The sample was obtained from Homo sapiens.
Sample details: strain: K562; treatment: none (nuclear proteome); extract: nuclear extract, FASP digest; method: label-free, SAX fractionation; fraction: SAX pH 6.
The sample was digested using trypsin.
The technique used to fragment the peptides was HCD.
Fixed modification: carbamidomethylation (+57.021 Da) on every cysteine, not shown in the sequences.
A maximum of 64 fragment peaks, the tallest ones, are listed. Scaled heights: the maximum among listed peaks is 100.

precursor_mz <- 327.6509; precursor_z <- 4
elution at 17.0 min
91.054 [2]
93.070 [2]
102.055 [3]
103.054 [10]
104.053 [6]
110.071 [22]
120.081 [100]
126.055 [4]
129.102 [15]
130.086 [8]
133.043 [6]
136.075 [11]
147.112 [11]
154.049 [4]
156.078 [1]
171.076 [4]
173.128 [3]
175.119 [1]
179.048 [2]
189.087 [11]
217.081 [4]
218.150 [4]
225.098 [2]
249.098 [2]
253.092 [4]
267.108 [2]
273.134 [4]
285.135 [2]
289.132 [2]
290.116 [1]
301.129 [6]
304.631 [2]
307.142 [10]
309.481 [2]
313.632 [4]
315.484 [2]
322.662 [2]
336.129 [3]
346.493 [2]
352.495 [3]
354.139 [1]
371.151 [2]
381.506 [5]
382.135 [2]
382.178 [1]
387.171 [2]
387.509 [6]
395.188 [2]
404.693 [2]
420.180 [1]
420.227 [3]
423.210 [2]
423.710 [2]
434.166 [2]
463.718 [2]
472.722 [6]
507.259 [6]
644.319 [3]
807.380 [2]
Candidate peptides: {"FSEHYHSLCK": "near certain"}
Modified residues: only the fixed ones
Calculated mass: 1306.5765 Da
Mass error: -1.5 ppm
Cleavages seen: 8 of 9
Protein: DNA mismatch repair protein Msh3 (MSH3, P20585)
Protein positions: 814-823
Taxon: Homo sapiens
Order not shown by the fragments: S2-E3
Annotated peaks: 147.112: y1+ | 307.142: y2+ | 420.227: y3+ | 507.259: y4+ | 644.319: y5+ | 322.662: y5++ | 807.380: y6+ | 472.722: y7++ | 315.484: y7+++ | 387.509: y9+++ | 129.102: y1-H2O+ | 130.086: y1-NH3+ | 289.132: y2-H2O+ | 290.116: y2-NH3+ | 395.188: y6-H2O++ | 463.718: y7-H2O++ | 189.087: int SE-CO | 217.081: int SE | 225.098: int HS | 249.098: int EH-H2O | 267.108: int EH | 273.134: int HY-CO | 301.129: int HY | 336.129: int SEH-H2O | 354.139: int SEH | 102.055: imm(E) | 110.071: imm(H) | 120.081: imm(F) | 133.043: imm(C(cam)) | 136.075: imm(Y)